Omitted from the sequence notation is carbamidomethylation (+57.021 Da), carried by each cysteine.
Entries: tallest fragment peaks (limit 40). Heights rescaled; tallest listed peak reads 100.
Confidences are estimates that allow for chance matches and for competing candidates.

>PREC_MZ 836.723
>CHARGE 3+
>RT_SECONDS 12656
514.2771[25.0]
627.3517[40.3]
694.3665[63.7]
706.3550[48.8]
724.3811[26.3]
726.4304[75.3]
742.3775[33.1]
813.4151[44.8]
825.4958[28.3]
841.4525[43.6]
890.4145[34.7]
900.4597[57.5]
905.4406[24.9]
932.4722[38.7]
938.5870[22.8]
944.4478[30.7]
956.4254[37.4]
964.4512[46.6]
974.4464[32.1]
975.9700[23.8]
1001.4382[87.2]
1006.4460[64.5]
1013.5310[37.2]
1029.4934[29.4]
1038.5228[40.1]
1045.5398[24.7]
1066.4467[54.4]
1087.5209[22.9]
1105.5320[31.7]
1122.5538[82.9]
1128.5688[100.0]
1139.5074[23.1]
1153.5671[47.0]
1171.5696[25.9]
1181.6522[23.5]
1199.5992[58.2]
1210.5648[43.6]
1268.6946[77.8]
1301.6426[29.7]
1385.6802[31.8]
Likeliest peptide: GLTPQTMYTQIAHGIDSAM[Oxidation]DDAR
Conf.: tentative
Precursor neutral mass: 2507.147 Da
Fragment annotation: 890.41 is y16^2+, 974.45 is y18-CH4SO^2+, 1006.45 is y18^2+, 1066.45 is y10, 1139.51 is y11-CH4SO

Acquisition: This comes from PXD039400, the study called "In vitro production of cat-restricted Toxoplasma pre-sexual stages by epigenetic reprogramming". The study covers Homo sapiens and Toxoplasma gondii RH. Conditions of this sample: strain: RH AP2XII-1 mAID / AP2XI-2 mAID; material: infected human foreskin fibroblast cells; genotype: AP2XII-1 and AP2XI-2 conditional double knockdown (auxin-inducible degron); treatment: indole-3-acetic acid (AP2 depletion); time: 48 h; medium: DMEM with 10% fetal bovine serum. The digest was prepared with trypsin. Analysis was carried out on Q Exactive HF.